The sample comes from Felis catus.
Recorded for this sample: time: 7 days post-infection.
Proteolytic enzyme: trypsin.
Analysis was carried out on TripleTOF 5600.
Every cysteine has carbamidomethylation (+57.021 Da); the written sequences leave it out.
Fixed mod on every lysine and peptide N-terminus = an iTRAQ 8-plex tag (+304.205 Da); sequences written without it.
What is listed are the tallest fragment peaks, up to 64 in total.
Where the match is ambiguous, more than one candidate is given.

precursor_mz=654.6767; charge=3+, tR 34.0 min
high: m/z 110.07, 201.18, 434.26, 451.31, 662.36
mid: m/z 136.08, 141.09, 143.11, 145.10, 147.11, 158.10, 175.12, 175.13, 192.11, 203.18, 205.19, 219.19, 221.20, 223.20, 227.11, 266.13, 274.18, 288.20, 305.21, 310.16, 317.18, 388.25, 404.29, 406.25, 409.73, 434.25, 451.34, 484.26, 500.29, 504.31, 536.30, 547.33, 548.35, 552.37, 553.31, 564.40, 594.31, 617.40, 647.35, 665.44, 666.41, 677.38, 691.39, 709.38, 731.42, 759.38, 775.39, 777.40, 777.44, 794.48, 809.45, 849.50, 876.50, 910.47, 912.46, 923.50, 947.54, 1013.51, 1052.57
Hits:
1. ELDFTEEQIHQIR, secure
Formula: C79[13C]7H136N23[15N]O28
Theoretical neutral mass: 1961.0161 Da
Precursor neutral mass: 1961.008 Da
Fragment matches: b3 = 662.36 | H immonium = 110.07 | b1 = 434.26 | y6-NH3 = 777.44 | y4 = 553.31 | whole tag = 305.21 | b2 = 547.33 | a1 = 406.25 | y4-NH3 = 536.30 | y5 = 666.41 | y7 = 923.50 | y1 = 175.12 | b5 = 910.47 | y2 = 288.20